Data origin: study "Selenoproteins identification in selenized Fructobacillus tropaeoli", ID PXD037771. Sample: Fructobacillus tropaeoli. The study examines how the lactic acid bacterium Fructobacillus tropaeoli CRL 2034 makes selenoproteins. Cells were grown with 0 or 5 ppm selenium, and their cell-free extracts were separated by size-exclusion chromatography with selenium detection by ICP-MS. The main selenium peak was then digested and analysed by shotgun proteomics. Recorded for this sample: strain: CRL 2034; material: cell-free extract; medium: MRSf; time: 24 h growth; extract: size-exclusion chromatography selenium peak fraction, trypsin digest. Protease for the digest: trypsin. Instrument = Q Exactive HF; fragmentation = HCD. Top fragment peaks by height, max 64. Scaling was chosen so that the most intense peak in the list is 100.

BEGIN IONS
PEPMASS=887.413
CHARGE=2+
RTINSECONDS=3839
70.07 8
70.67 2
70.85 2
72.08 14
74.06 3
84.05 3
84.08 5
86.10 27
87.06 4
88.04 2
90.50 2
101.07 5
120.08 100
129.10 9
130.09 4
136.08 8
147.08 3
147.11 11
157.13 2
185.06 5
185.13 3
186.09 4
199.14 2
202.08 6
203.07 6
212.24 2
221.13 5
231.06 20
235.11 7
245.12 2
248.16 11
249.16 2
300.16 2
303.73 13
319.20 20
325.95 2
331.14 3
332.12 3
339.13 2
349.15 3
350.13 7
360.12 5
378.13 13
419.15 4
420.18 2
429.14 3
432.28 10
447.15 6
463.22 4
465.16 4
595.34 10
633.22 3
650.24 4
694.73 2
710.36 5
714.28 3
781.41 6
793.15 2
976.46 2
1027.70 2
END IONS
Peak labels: 147.11 = y1, 248.16 = y2, 319.20 = y3, 432.28 = y4, 595.34 = y5, 710.36 = y6, 781.41 = y7, 231.06 = b2, 378.13 = b3, 465.16 = b4, 650.24 = b6, 129.10 = y1-H2O, 130.09 = y1-NH3, 360.12 = b3-H2O, 447.15 = b4-H2O, 88.04 = a1, 203.07 = a2, 350.13 = a3, 157.13 = internal LA-CO, 185.13 = internal LA, 186.09 = internal NA, 202.08 = internal SN, 235.11 = internal FS, 300.16 = internal LAD, 331.14 = internal FSN-H2O, 349.15 = internal FSN, 463.22 = internal LADY, 74.06 = imm. T, 84.05 = imm. E-H2O, 84.08 = imm. K-NH3, 86.10 = imm. L/I, 87.06 = imm. N, 120.08 = imm. F, 136.08 = imm. Y
Match: DDFSNATELADYLATK
How sure: 99%
Monoisotopic mass: 1772.8105 Da
Cleavages seen: 11 of 15
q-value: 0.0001
Protein match: Argininosuccinate lyase (argH, A0ABM9N135)
Position in protein: 363-378
Precursor neutral mass: 1772.811 Da